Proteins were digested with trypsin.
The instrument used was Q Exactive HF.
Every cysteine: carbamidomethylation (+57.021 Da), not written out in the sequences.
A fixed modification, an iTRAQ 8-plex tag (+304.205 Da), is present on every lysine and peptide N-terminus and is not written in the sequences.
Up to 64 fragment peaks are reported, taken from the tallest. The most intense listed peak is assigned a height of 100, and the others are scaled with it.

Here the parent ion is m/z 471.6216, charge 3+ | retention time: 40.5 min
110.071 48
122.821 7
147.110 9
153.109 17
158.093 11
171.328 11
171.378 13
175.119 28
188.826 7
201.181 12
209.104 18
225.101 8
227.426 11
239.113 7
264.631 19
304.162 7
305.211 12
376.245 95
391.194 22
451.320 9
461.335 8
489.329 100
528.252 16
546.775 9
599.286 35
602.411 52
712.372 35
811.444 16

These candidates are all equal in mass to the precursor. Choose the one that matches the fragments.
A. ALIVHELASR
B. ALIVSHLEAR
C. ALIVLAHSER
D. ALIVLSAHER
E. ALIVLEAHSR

Option C. Matched ions (b and y): 6 for A, 6 for B, 11 for C, 8 for D and 7 for E.

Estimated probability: 0.99
Fragment annotation: H immonium at 110.071 | y1-NH3 at 158.093 | y1 at 175.119 | int AH at 209.104 | y4++ at 264.631 | y2 at 304.162 | cleaved tag at 305.211 | b1 at 376.245 | y3 at 391.194 | a2 at 461.335 | b2 at 489.329 | y4 at 528.252 | y5 at 599.286 | b3 at 602.411 | y6 at 712.372 | y7 at 811.444